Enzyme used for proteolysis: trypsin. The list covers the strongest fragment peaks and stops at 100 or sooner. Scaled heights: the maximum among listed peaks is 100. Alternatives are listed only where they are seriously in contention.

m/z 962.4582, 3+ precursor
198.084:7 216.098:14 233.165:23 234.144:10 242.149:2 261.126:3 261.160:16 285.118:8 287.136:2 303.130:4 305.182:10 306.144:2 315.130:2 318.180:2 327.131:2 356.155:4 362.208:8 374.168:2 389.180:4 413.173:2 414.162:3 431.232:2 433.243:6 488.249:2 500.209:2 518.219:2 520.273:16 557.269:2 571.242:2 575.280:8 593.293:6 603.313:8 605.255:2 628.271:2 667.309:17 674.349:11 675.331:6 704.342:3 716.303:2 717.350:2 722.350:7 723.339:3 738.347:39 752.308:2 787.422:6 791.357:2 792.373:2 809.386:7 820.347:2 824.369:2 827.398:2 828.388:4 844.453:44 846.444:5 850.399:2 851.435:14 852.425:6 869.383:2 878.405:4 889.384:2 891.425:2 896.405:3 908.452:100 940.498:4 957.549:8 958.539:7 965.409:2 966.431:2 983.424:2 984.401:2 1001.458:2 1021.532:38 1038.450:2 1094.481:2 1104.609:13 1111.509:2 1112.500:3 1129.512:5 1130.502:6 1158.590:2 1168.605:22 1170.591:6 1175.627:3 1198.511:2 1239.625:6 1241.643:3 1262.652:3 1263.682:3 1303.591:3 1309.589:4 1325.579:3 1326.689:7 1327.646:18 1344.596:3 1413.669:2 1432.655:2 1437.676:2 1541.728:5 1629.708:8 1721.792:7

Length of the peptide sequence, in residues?
Its length is 28 residues.

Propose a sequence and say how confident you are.
1. LFTSGSFSSSQSQSQSAFIGLAM(+15.99)SQASK	very strong, 99%

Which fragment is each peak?
908.452 y9, 844.453 y9-CH4SO, 738.347 y7, 1021.532 y10, 233.165 a2, 1168.605 y11, 667.309 y6, 520.273 y5, 261.160 b2, 216.098 internal SQ, 851.435 y8, 1104.609 y11-CH4SO, 674.349 y7-CH4SO, 234.144 y2, 305.182 y3, 285.118 internal SSQ-H2O, 603.313 y6-CH4SO, 575.280 b6-H2O, 362.208 b3, 1629.708 b16-NH3, 722.350 b7-H2O, 809.386 b8-H2O, 593.293 b6, 433.243 y4, 1129.512 b11, 303.130 internal SSQ, 1112.500 b11-NH3, 896.405 b9-H2O, 1344.596 b13, 306.144 internal SAF, 827.398 b8, 1111.509 b11-H2O, 431.232 b4-H2O, 891.425 y9-NH3, 1001.458 b10, 287.136 internal QSA, 488.249 b5-H2O, 242.149 internal GLA, 318.180 internal FIG, 374.168 internal SQSA